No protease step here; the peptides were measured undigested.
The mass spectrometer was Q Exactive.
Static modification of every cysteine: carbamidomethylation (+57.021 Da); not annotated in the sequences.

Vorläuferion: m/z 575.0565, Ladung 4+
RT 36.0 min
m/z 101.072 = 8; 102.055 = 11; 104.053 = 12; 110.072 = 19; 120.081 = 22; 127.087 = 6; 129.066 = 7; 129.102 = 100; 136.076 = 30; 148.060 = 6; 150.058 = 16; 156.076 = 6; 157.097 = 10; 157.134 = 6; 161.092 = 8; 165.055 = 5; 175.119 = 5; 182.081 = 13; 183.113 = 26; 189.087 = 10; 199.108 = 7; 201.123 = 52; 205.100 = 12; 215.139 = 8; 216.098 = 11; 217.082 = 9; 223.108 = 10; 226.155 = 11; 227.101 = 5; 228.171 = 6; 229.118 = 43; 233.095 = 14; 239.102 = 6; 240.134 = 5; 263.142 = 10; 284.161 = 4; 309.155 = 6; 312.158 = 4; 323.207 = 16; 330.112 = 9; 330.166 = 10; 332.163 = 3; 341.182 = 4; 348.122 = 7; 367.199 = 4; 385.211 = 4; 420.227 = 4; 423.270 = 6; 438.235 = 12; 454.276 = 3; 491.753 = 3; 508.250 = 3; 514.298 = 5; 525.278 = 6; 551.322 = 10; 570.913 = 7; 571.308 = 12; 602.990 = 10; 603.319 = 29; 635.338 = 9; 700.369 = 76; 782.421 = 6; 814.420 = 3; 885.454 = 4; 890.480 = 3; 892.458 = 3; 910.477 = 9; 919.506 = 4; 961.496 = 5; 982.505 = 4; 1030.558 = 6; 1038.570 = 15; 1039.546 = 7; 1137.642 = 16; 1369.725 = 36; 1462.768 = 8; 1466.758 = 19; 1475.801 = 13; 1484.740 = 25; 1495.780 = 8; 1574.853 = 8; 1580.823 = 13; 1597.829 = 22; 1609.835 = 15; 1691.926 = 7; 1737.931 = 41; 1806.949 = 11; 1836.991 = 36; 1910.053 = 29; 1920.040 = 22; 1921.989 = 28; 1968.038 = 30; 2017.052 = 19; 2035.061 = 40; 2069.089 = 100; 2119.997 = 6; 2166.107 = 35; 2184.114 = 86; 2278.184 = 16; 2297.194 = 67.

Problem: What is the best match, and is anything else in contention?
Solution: LDTMVKEQKGKGPGGAPPKDLM - 0.99

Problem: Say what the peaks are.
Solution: 101.072 is immonium Q, 102.055 is immonium E, 104.053 is immonium M, 129.066 is int. GA, 150.058 is y1, 189.087 is int. DT-CO, 201.123 is a2, 205.100 is int. TM-CO, 217.082 is int. DT, 226.155 is int. PK, 228.171 is int. VK, 229.118 is b2, 233.095 is int. TM, 263.142 is y2, 312.158 is b3-H2O, 323.207 is int. PPK, 330.112 is int. DTM-H2O, 330.166 is b3, 332.163 is int. TMV, 341.182 is int. PKD, 348.122 is int. DTM, 438.235 is int. PPKD, 491.753 is y10++, 514.298 is int. KEQK, 551.322 is int. PPKDL, 603.319 is y5, 700.369 is y6, 885.454 is y9, 982.505 is y10, 1580.823 is b16-NH3, 1597.829 is b16, 1609.835 is y16, 1737.931 is y17, 1836.991 is y18, 1920.040 is b19, 1968.038 is y19, 2017.052 is b20-H2O, 2035.061 is b20, 2069.089 is y20, 2166.107 is y21-H2O, 2184.114 is y21, 2297.194 is p

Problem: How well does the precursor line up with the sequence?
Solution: The theoretical value, m/z 575.0553, yields a relative error of +2.2 ppm.

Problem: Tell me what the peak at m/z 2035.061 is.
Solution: m/z 2035.061 represents b20, namely the first 20 residues (LDTMVKEQKGKGPGGAPPKD), charge 1+.

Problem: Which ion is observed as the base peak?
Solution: Peak m/z 2069.089 -> y20: the last 20 residues (TMVKEQKGKGPGGAPPKDLM), charge 1+.

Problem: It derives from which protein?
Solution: Gastrokine-1 (Gkn1, Q9CR36), residues 97 to 118.